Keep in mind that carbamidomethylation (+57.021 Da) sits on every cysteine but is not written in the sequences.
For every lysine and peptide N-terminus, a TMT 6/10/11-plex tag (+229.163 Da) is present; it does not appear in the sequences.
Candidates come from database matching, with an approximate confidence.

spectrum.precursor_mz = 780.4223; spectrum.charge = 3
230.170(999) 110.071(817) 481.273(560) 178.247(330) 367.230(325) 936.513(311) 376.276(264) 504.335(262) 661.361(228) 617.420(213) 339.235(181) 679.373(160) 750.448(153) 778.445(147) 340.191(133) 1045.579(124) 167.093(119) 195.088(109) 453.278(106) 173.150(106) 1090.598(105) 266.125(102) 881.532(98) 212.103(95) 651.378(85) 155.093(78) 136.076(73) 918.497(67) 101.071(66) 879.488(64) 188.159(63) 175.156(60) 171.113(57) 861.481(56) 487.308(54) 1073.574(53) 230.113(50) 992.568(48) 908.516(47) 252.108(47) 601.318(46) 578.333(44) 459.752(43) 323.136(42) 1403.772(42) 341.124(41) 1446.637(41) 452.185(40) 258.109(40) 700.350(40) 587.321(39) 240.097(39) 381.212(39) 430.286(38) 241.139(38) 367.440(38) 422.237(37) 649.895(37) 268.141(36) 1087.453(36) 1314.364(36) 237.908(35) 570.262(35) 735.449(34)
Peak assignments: 376.276 y1, 504.335 y2, 617.420 y3, 881.532 y5, 367.230 b1, 481.273 b2, 241.139 b2²⁺, 679.373 b4, 340.191 b4²⁺, 778.445 b5, 879.488 b6, 936.513 b7, 1073.574 b8, 601.318 b9²⁺, 487.308 y2-NH3, 992.568 y6-NH3, 661.361 b4-H2O, 381.212 b5-NH3²⁺, 861.481 b6-H2O, 918.497 b7-H2O, 459.752 b7-H2O²⁺, 339.235 a1, 453.278 a2, 651.378 a4, 750.448 a5, 908.516 a7, 1045.579 a8, 167.093 int. GH-CO, 195.088 int. GH, 212.103 int. NP, 230.113 int. QT, 240.097 int. QE-H2O, 258.109 int. QE, 266.125 int. HQ, 101.071 imm(Q), 110.071 imm(H), 136.076 imm(Y), 230.170 whole tag
Proposed sequence: HNPTVTGHQEQTYLQK - high
Formula: C97[13C]8H165N27[15N]2O31
Precursor error: +0.7 ppm
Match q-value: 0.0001
Protein: La-related protein 4 (LARP4, Q71RC2)
Order taken from the database: P3-T4, E10-Q11, T12-Y13

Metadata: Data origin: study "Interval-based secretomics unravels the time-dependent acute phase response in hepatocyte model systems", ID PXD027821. The sample material stems from Homo sapiens. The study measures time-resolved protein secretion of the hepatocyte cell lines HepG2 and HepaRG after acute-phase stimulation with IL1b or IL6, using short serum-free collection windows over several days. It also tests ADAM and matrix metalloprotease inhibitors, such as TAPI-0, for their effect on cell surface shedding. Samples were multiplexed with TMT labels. Recorded for this sample: material: secretome (cell culture supernatant). Proteins were digested with trypsin. Tandem mass spectra were obtained on Q Exactive.